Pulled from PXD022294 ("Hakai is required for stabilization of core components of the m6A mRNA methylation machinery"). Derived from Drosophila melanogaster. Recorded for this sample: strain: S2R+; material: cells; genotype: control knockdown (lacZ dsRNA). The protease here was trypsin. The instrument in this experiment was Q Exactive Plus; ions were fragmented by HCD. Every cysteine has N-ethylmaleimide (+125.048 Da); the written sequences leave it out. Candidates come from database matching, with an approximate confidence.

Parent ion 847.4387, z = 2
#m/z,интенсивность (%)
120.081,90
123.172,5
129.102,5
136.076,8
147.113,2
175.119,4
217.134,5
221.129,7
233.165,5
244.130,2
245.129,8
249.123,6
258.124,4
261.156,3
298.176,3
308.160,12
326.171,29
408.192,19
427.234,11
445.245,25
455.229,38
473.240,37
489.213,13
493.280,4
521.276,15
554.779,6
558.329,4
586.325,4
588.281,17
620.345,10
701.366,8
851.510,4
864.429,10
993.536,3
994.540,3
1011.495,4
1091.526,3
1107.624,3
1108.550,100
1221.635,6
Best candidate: (pyro)-QITFIPFYIVCNK, 99%
Modified residues: cyclisation to pyroglutamate on the N-terminus
Monoisotopic mass: 1692.8586 Da
Matched intensity: 92%
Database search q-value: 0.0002
From protein: Intermembrane lipid transfer protein Vps13 (Vps13, A1Z713)
Organism: Drosophila melanogaster
Observed mass: 1692.863 Da
Fragment annotation:
  120.081 imm F
  129.102 y1-H2O
  136.076 imm Y
  147.113 y1
  217.134 PF-CO internal
  221.129 TF-CO internal
  244.130 y2-NH3
  245.129 PF internal
  249.123 TF internal
  261.156 y2
  298.176 a3
  308.160 b3-H2O
  326.171 b3
  408.192 PFY internal
  445.245 a4
  455.229 b4-H2O
  473.240 b4
  489.213 y3
  521.276 IPFY internal
  554.779 y8(2+)
  558.329 a5
  586.325 b5
  588.281 y4
  620.345 PFYIV internal
  701.366 y5
  864.429 y6
  1011.495 y7
  1091.526 y8-NH3
  1108.550 y8
  1221.635 y9